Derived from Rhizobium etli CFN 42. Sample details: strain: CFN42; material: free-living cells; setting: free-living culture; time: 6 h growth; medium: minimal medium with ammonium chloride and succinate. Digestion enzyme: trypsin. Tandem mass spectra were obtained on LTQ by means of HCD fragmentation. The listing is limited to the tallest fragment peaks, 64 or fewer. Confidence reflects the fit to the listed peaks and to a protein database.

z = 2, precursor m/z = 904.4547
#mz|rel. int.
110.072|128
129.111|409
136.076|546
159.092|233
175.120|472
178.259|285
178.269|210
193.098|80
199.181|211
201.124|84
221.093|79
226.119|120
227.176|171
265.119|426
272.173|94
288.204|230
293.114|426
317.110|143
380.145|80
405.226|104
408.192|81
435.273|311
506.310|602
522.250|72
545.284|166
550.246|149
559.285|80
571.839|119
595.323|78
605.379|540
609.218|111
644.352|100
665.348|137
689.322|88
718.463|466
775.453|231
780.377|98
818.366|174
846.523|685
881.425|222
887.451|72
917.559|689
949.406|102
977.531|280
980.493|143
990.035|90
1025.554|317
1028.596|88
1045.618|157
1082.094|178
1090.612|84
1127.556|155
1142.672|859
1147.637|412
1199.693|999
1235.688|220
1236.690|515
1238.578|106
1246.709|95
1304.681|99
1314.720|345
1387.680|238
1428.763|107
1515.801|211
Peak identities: 175.120: y1 +R | 288.204: y2 +L | 435.273: y3 +F | 506.310: y4 +A | 605.379: y5 +V | 718.463: y6 +I | 846.523: y7 +Q | 917.559: y8 +A | 1045.618: y9 +Q | 1142.672: y10 +P | 571.839: y10^2 | 1199.693: y11 +G | 1314.720: y12 +D | 1428.763: y13 +N | 1515.801: y14 +S | 293.114: b2 +YE | 380.145: b3 +S | 609.218: b5 +ND | 1028.596: y9-NH3 | 265.119: a2 | 226.119: internal-PQ | 317.110: internal-SND | 136.076: immonium Y
Top candidate: YESNDGPQAQIVAFLR
Match confidence: near certain, 99%
Modifications: none
Monoisotopic mass: 1806.8901 Da
Share of listed intensity explained: 56%
Cleavages seen: 14 of 15
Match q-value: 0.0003
Organism: Rhizobium etli
Stretches of unproven order: Y1-E2